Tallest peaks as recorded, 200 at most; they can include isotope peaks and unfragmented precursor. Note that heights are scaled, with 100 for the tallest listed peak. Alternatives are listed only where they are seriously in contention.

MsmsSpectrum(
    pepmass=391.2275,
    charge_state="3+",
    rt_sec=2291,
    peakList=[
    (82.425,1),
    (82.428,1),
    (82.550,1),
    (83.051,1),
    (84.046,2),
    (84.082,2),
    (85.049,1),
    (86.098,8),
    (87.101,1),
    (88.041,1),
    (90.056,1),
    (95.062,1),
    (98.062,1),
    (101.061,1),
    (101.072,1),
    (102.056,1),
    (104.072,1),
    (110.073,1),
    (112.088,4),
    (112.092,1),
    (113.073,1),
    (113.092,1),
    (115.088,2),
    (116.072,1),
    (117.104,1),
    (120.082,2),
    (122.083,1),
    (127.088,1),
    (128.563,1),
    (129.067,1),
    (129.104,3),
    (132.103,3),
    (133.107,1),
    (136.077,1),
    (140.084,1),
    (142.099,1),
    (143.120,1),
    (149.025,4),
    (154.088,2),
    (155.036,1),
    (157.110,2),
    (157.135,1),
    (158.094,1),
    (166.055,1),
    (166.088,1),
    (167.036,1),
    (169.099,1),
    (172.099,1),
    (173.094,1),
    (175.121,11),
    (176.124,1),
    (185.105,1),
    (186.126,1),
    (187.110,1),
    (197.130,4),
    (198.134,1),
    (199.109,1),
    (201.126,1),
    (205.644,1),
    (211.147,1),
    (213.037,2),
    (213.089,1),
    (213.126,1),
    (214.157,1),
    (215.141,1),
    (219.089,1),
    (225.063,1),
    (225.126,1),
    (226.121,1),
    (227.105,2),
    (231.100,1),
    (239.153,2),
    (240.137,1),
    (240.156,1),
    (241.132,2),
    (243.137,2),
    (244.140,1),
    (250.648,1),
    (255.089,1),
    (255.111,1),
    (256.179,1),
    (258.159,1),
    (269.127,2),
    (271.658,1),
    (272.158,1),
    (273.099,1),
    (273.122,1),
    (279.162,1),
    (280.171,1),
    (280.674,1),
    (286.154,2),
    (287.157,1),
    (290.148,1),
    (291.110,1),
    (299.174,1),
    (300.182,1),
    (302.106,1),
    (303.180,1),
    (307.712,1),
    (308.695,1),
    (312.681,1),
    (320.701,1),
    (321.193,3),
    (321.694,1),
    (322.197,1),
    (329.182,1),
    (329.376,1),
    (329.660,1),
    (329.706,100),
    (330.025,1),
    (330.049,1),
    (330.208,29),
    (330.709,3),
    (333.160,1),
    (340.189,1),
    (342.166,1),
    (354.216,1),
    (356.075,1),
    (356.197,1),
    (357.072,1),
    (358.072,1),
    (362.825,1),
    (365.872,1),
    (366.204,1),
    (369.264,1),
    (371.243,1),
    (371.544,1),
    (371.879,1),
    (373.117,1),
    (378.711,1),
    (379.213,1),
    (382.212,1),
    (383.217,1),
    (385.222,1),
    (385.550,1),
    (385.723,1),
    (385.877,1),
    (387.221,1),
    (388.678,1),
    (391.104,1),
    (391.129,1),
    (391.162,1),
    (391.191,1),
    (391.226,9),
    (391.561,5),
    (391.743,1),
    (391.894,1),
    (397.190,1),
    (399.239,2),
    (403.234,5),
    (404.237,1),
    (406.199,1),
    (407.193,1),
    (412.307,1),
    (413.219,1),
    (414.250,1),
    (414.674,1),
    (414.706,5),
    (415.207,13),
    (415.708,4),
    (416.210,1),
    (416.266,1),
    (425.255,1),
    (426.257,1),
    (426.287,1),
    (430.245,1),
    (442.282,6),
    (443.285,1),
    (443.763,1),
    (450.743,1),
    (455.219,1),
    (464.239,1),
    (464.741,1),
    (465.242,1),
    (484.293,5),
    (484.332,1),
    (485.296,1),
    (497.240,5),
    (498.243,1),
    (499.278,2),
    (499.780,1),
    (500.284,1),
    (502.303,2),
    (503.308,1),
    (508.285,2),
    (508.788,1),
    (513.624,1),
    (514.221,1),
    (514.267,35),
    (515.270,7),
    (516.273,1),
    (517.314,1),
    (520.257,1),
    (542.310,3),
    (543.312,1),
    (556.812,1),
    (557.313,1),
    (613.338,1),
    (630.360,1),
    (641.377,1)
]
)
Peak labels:
* 175.12 = y1 +R
* 290.15 = y2 +D
* 403.23 = y3 +I
* 280.17 = y4++ +R
* 329.71 = y5++ +V
* 387.22 = y6++ +D
* 443.76 = y7++ +I
* 508.29 = y8++ +E
* 286.15 = b2 +RE
* 399.24 = b3 +I
* 514.27 = b4 +D
* 613.34 = b5 +V
* 385.22 = b6++ +R
* 499.28 = b8++ +ID
* 157.11 = y1-H2O
* 158.09 = y1-NH3
* 273.12 = y2-NH3
* 542.31 = y4-NH3
* 271.66 = y4-NH3++
* 641.38 = y5-NH3
* 320.70 = y5-H2O++
* 321.19 = y5-NH3++
* 378.71 = y6-NH3++
* 269.13 = b2-NH3
* 382.21 = b3-NH3
* 497.24 = b4-NH3
* 258.16 = a2
* 371.24 = a3
* 385.55 = prec-NH3+++
* 391.23 = prec+++
* 215.14 = int. EI-CO
* 225.13 = int. EI-H2O
* 243.14 = int. EI
* 256.18 = int. VR
* 369.26 = int. VRI
* 484.29 = int. IDVR
* 84.05 = imm. E-H2O
* 86.10 = imm. L/I
* 88.04 = imm. D
* 102.06 = imm. E
* 112.09 = imm. R-NH3
* 85.05 = imm. E-H2O iso1
* 87.10 = imm. L/I iso1
* 113.09 = imm. R-NH3 iso1
* 176.12 = y1 iso1
* 244.14 = int. EI iso1
* 272.16 = y4-NH3++ iso1
* 280.67 = y4++ iso1
* 287.16 = b2 iso1
* 321.69 = y5-NH3++ iso1
* 322.20 = y5-NH3++ iso2
* 330.21 = y5++ iso1
* 330.71 = y5++ iso2
* 383.22 = b3-NH3 iso1
* 385.72 = b6++ iso1
* 391.56 = prec+++ iso1
* 391.89 = prec+++ iso2
* 404.24 = y3 iso1
* 485.30 = int. IDVR iso1
* 498.24 = b4-NH3 iso1
* 499.78 = b8++ iso1
* 500.28 = b8++ iso2
* 508.79 = y8++ iso1
* 515.27 = b4 iso1
* 516.27 = b4 iso2
* 543.31 = y4-NH3 iso1
Matches:
  REIDVRIDR: about even, 60%
  REIDVRLDR: about even, 40%
Observed mass: 1170.661 Da

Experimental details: Sample: Homo sapiens. Experimental condition: strain: HAP1; material: cultured cells; extract: HLA class I immunopeptides (W6/32 immunoprecipitation). The peptides under study were measured in the absence of a protease digestion step. Spectra were recorded on Q Exactive HF using HCD fragmentation.